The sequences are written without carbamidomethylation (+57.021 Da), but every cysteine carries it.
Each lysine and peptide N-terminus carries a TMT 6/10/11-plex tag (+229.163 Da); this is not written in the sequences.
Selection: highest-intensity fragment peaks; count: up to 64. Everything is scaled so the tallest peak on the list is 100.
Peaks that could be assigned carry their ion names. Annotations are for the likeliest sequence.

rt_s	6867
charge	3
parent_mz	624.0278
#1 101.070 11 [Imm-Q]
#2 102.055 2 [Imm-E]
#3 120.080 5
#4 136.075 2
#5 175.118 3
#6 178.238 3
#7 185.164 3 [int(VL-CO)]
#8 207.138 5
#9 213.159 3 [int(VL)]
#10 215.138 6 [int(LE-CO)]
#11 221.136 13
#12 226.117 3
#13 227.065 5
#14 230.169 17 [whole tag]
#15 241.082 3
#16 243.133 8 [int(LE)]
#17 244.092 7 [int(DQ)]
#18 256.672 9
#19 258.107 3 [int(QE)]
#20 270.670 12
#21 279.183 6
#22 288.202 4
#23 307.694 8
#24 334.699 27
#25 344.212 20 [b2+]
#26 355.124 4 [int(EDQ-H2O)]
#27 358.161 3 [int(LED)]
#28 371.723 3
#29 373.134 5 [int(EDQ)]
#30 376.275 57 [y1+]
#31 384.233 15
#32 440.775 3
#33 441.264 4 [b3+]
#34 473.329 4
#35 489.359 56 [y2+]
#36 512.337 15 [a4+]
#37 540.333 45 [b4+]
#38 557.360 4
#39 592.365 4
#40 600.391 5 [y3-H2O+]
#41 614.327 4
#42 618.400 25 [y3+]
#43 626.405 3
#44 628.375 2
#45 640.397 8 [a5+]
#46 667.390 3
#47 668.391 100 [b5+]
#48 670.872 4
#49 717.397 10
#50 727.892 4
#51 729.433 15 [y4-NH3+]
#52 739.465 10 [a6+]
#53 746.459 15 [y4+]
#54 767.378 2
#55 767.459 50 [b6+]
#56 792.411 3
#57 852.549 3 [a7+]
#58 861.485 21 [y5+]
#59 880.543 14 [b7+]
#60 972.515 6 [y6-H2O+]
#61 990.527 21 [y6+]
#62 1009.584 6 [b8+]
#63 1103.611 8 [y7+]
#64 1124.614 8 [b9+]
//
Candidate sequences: {"GGPVQVLEDQELK": "99%"}
Precursor mass error: +0.1 ppm; Share of listed intensity explained: 77%; Bonds covered: 11 of 12; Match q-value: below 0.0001; From protein: Methanethiol oxidase (SELENBP1, A0ABI7Z859); Position in protein: 367-379; Neutral mass: 1869.062 Da

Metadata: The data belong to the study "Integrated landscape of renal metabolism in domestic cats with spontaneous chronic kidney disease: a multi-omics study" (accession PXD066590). The origin of the sample is Felis catus. Sample details: material: kidney cortex. The protease here was trypsin. MS/MS acquired on Orbitrap Fusion Lumos.